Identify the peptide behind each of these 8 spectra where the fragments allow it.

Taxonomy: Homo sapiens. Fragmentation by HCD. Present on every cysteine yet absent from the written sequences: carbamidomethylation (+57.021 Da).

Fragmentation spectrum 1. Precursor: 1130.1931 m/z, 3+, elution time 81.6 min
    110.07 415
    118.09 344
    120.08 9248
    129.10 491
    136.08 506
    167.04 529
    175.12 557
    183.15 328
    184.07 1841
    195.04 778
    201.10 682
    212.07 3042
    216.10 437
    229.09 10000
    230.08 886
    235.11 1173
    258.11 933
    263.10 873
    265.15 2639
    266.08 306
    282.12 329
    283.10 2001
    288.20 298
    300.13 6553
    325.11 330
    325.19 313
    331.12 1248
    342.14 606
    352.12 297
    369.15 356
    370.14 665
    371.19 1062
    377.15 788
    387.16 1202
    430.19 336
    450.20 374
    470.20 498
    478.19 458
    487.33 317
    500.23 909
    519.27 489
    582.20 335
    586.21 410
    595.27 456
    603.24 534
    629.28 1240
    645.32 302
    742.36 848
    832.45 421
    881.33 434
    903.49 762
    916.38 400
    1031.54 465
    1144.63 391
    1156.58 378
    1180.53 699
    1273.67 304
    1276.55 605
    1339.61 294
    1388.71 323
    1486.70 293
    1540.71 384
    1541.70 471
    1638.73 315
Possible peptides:
#1 NNASTDYDLSDKSINPLGGFVHYGEVTNDFV (fairly high, 90%)
Mods: none
Precursor mass error: +1.3 ppm
Matched intensity: 74%
Assigned peaks: 110.07 [Imm-H]; 118.09 [y1]; 120.08 [Imm-F]; 136.08 [Imm-Y]; 201.10 [a2]; 212.07 [b2-NH3]; 216.10 [int(TN)]; 229.09 [b2]; 230.08 [int(ND)]; 235.11 [int(DF-CO)]; 263.10 [int(DF)]; 265.15 [y2]; 282.12 [b3-H2O]; 283.10 [b3-NH3]; 300.13 [b3]; 325.19 [int(INP)]; 331.12 [int(TND)]; 369.15 [b4-H2O]; 370.14 [b4-NH3]; 377.15 [int(NDF)]; 387.16 [b4]; 430.19 [int(VTND)]; 470.20 [b5-H2O]; 478.19 [int(TNDF)]; 586.21 [b6-NH3]; 595.27 [y5]; 603.24 [b6]; 881.33 [b8]; 1180.53 [y10]; 1339.61 [b25-NH3++]; 1540.71 [y14]; 1541.70 [y14 13C]; 1638.73 [b15]

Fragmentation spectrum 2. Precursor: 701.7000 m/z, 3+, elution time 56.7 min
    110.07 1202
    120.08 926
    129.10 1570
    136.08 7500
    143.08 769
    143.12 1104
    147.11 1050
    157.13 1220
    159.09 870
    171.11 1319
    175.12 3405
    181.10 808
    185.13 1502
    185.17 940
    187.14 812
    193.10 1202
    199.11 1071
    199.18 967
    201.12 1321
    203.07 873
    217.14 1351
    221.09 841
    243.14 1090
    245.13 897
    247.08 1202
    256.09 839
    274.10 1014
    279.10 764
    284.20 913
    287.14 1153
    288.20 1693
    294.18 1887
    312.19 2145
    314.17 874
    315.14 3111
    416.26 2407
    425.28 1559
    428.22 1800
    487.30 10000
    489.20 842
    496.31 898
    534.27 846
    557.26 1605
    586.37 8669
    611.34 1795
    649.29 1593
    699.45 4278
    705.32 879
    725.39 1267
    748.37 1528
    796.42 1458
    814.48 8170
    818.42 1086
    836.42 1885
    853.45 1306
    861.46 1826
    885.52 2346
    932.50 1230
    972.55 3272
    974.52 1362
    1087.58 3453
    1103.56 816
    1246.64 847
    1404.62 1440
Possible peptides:
#1 PTIIADNAGYDSADLVAQLR (high, 99%)
Mods: none
Precursor mass error: +6.5 ppm
Matched intensity: 69%
Assigned peaks: 136.08 [Imm-Y]; 157.13 [int(IA-CO)]; 171.11 [a2]; 175.12 [y1]; 181.10 [b2-H2O]; 185.13 [int(IA)]; 193.10 [int(GY-CO)]; 199.11 [b2]; 203.07 [int(DS)]; 221.09 [int(GY)]; 256.09 [int(DSA-H2O)]; 274.10 [int(DSA)]; 279.10 [int(YD)]; 284.20 [a3]; 288.20 [y2]; 294.18 [b3-H2O]; 312.19 [b3]; 416.26 [y3]; 425.28 [b4]; 487.30 [y4]; 496.31 [b5]; 586.37 [y5]; 611.34 [b6]; 699.45 [y6]; 725.39 [b7]; 796.42 [b8]; 814.48 [y7]; 836.42 [b9-NH3]; 853.45 [b9]; 885.52 [y8]; 972.55 [y9]; 1087.58 [y10]; 1404.62 [b14]

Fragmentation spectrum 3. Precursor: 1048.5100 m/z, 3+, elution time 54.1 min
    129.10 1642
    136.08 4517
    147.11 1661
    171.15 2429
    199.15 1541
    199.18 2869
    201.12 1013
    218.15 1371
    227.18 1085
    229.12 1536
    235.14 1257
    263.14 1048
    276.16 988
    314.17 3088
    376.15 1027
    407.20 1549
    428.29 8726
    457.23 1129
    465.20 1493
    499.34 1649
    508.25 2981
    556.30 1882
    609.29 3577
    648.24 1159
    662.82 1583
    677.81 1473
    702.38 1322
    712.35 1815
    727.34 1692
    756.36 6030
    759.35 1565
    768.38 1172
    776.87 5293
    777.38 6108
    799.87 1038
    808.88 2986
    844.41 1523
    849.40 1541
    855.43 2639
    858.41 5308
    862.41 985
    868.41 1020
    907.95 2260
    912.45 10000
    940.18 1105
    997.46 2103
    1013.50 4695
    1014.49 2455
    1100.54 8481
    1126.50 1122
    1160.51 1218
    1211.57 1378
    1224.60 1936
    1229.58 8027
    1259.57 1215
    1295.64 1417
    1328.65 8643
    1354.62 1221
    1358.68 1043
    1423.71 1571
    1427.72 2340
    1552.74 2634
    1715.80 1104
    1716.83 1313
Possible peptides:
#1 [+42.0106]-RDPSKIKWGDAGAEYVVESTGVFTTMEK (medium, 70%)
#2 RDPSKIK[+42.0106]WGDAGAEYVVESTGVFTTMEK (very low, 15%)
#3 RDPSK[+42.0106]IKWGDAGAEYVVESTGVFTTMEK (very low, 5%)
The peaks do not settle the modification site.
Assigned peaks for the first candidate: 129.10 [y1-H2O]; 136.08 [Imm-Y]; 147.11 [y1]; 171.15 [int(VV-CO)]; 199.15 [int(VV)]; 201.12 [int(VE-CO)]; 229.12 [int(VE)]; 235.14 [int(YV-CO)]; 263.14 [int(YV)]; 276.16 [y2]; 407.20 [y3]; 508.25 [y4]; 609.29 [y5]; 756.36 [y6]; 768.38 [b14-H2O++]; 855.43 [y7]; 912.45 [y8]; 1013.50 [y9]; 1100.54 [y10]; 1211.57 [y11-H2O]; 1229.58 [y11]; 1328.65 [y12]; 1358.68 [y25-NH3++]; 1427.72 [y13]; 1716.83 [b15]

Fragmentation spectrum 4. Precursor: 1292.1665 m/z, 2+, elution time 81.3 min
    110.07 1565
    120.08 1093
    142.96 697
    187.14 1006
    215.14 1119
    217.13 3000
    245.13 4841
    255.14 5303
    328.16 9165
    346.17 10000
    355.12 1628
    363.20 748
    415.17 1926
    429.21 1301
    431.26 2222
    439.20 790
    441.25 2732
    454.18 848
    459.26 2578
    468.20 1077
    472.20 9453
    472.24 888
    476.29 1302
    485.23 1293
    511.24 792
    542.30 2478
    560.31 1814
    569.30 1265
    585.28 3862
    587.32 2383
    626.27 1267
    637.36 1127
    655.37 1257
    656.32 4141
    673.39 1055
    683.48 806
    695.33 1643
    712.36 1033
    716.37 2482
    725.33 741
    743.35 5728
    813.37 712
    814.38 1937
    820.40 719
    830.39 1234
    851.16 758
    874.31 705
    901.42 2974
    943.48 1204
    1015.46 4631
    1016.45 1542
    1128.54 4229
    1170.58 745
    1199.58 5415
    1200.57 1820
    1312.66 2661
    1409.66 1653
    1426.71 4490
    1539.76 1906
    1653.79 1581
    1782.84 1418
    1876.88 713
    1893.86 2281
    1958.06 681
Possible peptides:
#1 LTPFTIQENLNLALNSASAIGCHV (high, 99%)
Mods: only the fixed ones
Precursor mass error: +0.8 ppm
Matched intensity: 76%
Assigned peaks: 110.07 [Imm-H]; 120.08 [Imm-F]; 187.14 [a2]; 215.14 [b2]; 217.13 [int(PF-CO)]; 245.13 [int(PF)]; 255.14 [y2]; 328.16 [int(TPF-H2O)]; 346.17 [int(TPF)]; 355.12 [int(GCH)]; 415.17 [y3]; 431.26 [a4]; 441.25 [b4-H2O]; 454.18 [y4-H2O]; 459.26 [b4]; 468.20 [int(IGCH)]; 472.20 [y4]; 472.24 [int(TIQE)]; 485.23 [int(IQEN)]; 542.30 [b5-H2O]; 560.31 [b5]; 585.28 [y5]; 587.32 [int(PFTIQ)]; 655.37 [b6-H2O]; 656.32 [y6]; 673.39 [b6]; 725.33 [y7-H2O]; 743.35 [y7]; 814.38 [y8]; 901.42 [y9]; 1015.46 [y10]; 1128.54 [y11]; 1199.58 [y12]; 1312.66 [y13]; 1426.71 [y14]

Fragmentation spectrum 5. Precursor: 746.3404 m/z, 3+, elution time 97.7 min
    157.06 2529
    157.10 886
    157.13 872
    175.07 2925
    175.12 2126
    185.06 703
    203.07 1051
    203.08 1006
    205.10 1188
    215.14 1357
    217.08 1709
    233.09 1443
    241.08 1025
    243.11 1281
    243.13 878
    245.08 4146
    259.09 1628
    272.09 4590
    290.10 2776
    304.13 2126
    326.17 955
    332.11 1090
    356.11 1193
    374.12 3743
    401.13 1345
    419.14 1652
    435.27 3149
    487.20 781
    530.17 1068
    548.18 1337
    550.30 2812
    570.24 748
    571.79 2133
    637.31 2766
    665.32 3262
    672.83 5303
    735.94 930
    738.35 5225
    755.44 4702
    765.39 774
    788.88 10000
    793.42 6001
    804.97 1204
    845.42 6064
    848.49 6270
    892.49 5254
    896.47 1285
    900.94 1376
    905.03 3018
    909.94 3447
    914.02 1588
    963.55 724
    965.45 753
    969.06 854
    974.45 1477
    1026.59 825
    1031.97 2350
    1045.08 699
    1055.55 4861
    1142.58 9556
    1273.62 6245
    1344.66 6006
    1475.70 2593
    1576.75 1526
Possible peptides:
#1 SSDEELTMAMSYVKDDIFR (high, 99%)
Mods: none
Precursor mass error: -1.5 ppm
Matched intensity: 82%
Assigned peaks: 157.06 [b2-H2O]; 175.07 [b2]; 175.12 [y1]; 185.06 [int(SD-H2O)]; 203.07 [int(SD)]; 203.08 [int(MA)]; 205.10 [int(TM-CO)]; 215.14 [int(LT)]; 217.08 [int(DE-CO)]; 233.09 [int(TM)]; 241.08 [int(EE-H2O)]; 243.13 [int(EL)]; 245.08 [int(DE)]; 259.09 [int(EE)]; 272.09 [b3-H2O]; 290.10 [b3]; 304.13 [int(TMA)]; 332.11 [int(SDE)]; 356.11 [int(DEE-H2O)]; 374.12 [int(DEE)]; 401.13 [b4-H2O]; 419.14 [b4]; 435.27 [y3]; 487.20 [int(DEEL)]; 530.17 [b5-H2O]; 548.18 [b5]; 550.30 [y4]; 571.79 [y9++]; 637.31 [y10++]; 665.32 [y5]; 672.83 [y11++]; 738.35 [y12++]; 788.88 [y13++]; 793.42 [y6]; 845.42 [y14++]; 892.49 [y7]; 900.94 [y15-H2O++]; 909.94 [y15++]; 965.45 [y16-H2O++]; 974.45 [y16++]; 1055.55 [y8]; 1142.58 [y9]; 1273.62 [y10]; 1344.66 [y11]; 1475.70 [y12]; 1576.75 [y13]

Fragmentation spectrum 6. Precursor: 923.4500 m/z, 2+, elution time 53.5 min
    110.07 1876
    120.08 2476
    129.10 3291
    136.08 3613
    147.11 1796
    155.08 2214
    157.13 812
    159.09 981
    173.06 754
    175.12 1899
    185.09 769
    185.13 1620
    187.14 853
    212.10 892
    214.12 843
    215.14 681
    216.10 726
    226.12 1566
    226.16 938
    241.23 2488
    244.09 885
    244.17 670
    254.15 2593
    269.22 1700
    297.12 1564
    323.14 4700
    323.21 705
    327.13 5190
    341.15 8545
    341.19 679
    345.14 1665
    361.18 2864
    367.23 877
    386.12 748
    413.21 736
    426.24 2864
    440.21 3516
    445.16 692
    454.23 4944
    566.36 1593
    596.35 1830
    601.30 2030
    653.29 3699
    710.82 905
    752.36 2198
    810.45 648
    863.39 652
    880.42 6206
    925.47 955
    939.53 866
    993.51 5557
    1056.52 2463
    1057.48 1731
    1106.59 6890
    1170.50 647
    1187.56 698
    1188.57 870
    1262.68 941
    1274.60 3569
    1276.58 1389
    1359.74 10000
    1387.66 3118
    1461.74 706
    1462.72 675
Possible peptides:
#1 [+42.0106]-SDNQPGVLIQVYEGER (fairly high, 90%)
Mods: acetylation on the N-terminus
Precursor mass error: -2.7 ppm
Matched intensity: 35%
Assigned peaks: 136.08 [Imm-Y]; 175.12 [y1]; 254.15 [int(PGV)]; 361.18 [y3]; 367.23 [int(PGVL)]; 653.29 [y5]; 752.36 [y6]; 863.39 [y7-NH3]; 880.42 [y7]; 993.51 [y8]; 1106.59 [y9]; 1262.68 [y11]; 1359.74 [y12]

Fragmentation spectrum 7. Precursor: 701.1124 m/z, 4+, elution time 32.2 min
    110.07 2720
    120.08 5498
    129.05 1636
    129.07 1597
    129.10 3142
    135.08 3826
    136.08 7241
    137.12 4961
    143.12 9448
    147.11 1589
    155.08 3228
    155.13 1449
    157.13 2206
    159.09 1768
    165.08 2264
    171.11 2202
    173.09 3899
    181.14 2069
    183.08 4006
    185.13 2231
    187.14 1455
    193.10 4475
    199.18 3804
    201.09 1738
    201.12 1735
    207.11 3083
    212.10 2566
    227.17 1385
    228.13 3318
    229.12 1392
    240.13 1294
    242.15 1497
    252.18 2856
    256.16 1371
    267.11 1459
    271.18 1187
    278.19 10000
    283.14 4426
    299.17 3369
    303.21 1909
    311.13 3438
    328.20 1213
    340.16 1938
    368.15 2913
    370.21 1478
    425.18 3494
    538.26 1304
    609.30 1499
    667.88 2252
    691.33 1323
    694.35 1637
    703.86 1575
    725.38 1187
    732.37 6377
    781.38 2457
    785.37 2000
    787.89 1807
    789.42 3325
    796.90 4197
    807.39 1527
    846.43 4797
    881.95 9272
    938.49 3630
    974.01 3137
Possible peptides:
#1 [+42.0106]-TREAGAGGLAIAVEGPSKAEISFEDRK (fairly high, 90%)
Mods: acetylation on the N-terminus
Precursor mass error: -5.4 ppm
Matched intensity: 36%
Assigned peaks: 120.08 [Imm-F]; 129.10 [y1-H2O]; 147.11 [y1]; 228.13 [int(GGL)]; 242.15 [int(GLA)]; 256.16 [int(AIA)]; 283.14 [b2-NH3]; 299.17 [int(AGGL)]; 303.21 [y2]; 370.21 [int(GPSK)]; 694.35 [y5]; 703.86 [y12++]; 725.38 [y21+++]; 732.37 [y13++]; 781.38 [y6]; 787.89 [y14-H2O++]; 796.90 [y14++]; 846.43 [y15++]; 881.95 [y16++]; 938.49 [y17++]; 974.01 [y18++]

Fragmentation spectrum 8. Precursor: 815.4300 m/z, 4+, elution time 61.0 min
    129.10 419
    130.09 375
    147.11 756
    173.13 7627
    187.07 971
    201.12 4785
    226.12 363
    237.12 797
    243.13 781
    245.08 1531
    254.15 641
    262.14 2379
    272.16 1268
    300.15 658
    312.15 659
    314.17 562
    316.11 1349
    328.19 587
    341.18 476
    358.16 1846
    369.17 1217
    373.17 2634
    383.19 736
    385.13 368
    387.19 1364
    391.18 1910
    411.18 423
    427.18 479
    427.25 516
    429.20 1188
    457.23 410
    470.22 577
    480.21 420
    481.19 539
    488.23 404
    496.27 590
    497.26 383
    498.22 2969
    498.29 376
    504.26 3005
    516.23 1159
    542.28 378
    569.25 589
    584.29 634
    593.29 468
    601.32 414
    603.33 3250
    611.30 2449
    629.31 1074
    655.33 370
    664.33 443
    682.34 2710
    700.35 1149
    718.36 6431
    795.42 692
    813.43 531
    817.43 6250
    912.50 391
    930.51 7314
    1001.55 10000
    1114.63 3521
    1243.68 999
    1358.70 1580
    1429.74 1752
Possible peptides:
#1 [+42.0106]-GVGAVGMACAISILMKDLADELALVDVIEDK (fairly high, 90%)
Mods: acetylation on the N-terminus
Precursor mass error: +9.6 ppm
Matched intensity: 76%
Assigned peaks: 129.10 [y1-H2O]; 130.09 [y1-NH3]; 147.11 [y1]; 173.13 [int(IS-CO)]; 187.07 [int(AD)]; 201.12 [int(IS)]; 243.13 [int(EL)]; 245.08 [int(DE)]; 254.15 [int(AIS-H2O)]; 262.14 [y2]; 272.16 [int(AIS)]; 300.15 [int(DLA)]; 314.17 [int(ELA)]; 316.11 [int(ADE)]; 328.19 [int(LVD)]; 358.16 [int(DEL)]; 373.17 [y3-H2O]; 391.18 [y3]; 427.25 [int(ELAL)]; 429.20 [int(LADE)]; 457.23 [int(DVIE)]; 504.26 [y4]; 603.33 [y5]; 700.35 [y6-H2O]; 718.36 [y6]; 817.43 [y7]; 912.50 [y8-H2O]; 930.51 [y8]; 1001.55 [y9]; 1114.63 [y10]; 1243.68 [y11]; 1358.70 [y12]; 1429.74 [y13]